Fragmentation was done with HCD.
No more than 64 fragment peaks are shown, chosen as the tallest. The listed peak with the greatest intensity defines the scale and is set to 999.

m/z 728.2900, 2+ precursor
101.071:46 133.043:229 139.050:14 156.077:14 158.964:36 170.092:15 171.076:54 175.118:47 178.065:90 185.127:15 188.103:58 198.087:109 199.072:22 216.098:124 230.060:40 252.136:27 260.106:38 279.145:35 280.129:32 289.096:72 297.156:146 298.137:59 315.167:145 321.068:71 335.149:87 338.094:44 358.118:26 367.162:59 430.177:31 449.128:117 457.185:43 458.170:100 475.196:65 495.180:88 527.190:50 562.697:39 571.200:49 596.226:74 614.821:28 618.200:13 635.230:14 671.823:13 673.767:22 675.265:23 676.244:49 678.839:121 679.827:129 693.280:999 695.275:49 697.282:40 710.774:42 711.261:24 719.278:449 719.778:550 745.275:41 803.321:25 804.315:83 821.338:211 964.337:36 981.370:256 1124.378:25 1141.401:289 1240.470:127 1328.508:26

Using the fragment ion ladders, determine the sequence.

The precursor m/z of 728.2900 at charge 2+ translates to a neutral mass of 1454.565 Da.

The y-ion series, read from the C-terminus, with a start of 19.018 (water plus a proton):
y1 175.118: +156.100 = R
y2 335.149: +160.031 = C(+57.02)
y3 495.180: +160.031 = C(+57.02)
y4 596.226: +101.046 = T
y5 693.280: +97.054 = P
y6 821.338: +128.058 = Q
y7 981.370: +160.032 = C(+57.02)
y8 1141.401: +160.031 = C(+57.02)
y9 1240.470: +99.069 = V
Intact peptide (MH+) less the final y ion: 215.10 = a gap, perhaps N + T, or Q + S

b series from the N-terminal end, starting value H+ (1.007):
b2 216.098: +215.091 = a gap, perhaps N + T, or Q + S
b3 315.167: +99.069 = V
b4 475.196: +160.029 = C(+57.02)
b5 635.230: +160.034 = C(+57.02)

Together the steps give (215.091 Da)VC[Carbamidomethyl]C[Carbamidomethyl]QPTC[Carbamidomethyl]C[Carbamidomethyl]R, with each open stretch written as its mass.

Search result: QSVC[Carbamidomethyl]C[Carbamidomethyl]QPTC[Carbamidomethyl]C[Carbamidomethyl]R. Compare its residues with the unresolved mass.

215.091 Da is QS, whose residues add up to 215.091.
Calculated mass 1454.552 Da; observed 1454.565 Da.

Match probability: 0.90
Fragment annotation: 101.071 is a1, 133.043 is C(cam) immonium, 175.118 is y1, 188.103 is a2, 198.087 is b2-H2O, 199.072 is b2-NH3, 216.098 is b2, 260.106 is internal VC[Carbamidomethyl], 289.096 is internal C[Carbamidomethyl]Q, 297.156 is b3-H2O, 298.137 is b3-NH3, 315.167 is b3, 321.068 is internal C[Carbamidomethyl]C[Carbamidomethyl], 335.149 is y2, 449.128 is internal C[Carbamidomethyl]C[Carbamidomethyl]Q, 457.185 is b4-H2O, 458.170 is b4-NH3, 475.196 is b4, 495.180 is y3, 571.200 is y8 2+, 596.226 is y4, 618.200 is b5-NH3, 635.230 is b5, 675.265 is y5-H2O, 693.280 is y5, 719.278 is precursor-H2O 2+, 719.778 is precursor-H2O 2+ isotope, 745.275 is b6-H2O, 803.321 is y6-H2O, 804.315 is y6-NH3, 821.338 is y6, 964.337 is y7-NH3, 981.370 is y7, 1124.378 is y8-NH3, 1141.401 is y8, 1240.470 is y9